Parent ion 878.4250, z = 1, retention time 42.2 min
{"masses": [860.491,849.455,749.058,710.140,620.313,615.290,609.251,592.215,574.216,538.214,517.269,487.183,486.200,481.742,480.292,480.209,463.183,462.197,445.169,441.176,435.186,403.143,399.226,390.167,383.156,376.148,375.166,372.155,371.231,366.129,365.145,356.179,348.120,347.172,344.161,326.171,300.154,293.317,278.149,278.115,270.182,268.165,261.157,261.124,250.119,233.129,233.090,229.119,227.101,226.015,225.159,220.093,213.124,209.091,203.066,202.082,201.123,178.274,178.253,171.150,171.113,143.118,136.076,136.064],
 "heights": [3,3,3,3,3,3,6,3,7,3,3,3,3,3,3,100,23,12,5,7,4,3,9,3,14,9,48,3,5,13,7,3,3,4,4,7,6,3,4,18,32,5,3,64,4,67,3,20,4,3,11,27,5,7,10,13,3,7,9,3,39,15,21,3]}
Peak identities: 220.093 is y2 +NS; 383.156 is y3 +Y; 480.209 is y4 +P; 609.251 is y5 +E; 171.113 is b2 +AV; 270.182 is b3 +V; 399.226 is b4 +E; 202.082 is y2-H2O; 365.145 is y3-H2O; 462.197 is y4-H2O; 463.183 is y4-NH3; 143.118 is a2; 371.231 is a4; 201.123 is internal-VE-CO; 209.091 is internal-EP-H2O; 227.101 is internal-EP; 229.119 is internal-VE; 233.129 is internal-PY-CO; 250.119 is internal-YN-CO; 261.124 is internal-PY; 278.115 is internal-YN; 326.171 is internal-VEP; 372.155 is internal-EPY-H2O; 375.166 is internal-PYN; 390.167 is internal-EPY; 136.076 is imm. Y
Suggested sequence: AVVEPYNS (98%)
Molecular formula: C39H59N9O14; Calculated monoisotopic mass: 877.4181 Da; Mass error: -0.5 ppm; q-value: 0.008; Observed mass: 877.418 Da

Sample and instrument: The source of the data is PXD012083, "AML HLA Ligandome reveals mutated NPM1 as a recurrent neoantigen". Source organism: Homo sapiens. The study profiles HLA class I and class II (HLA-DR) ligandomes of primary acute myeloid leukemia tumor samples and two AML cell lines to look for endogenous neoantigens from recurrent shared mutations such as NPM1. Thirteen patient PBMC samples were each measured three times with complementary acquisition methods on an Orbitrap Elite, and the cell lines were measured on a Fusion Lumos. The sample: clinical group: acute myeloid leukemia; extract: HLA-bound peptides (immunoprecipitation). Which protease was used? None; the peptides were measured undigested. Peptide fragmentation: HCD.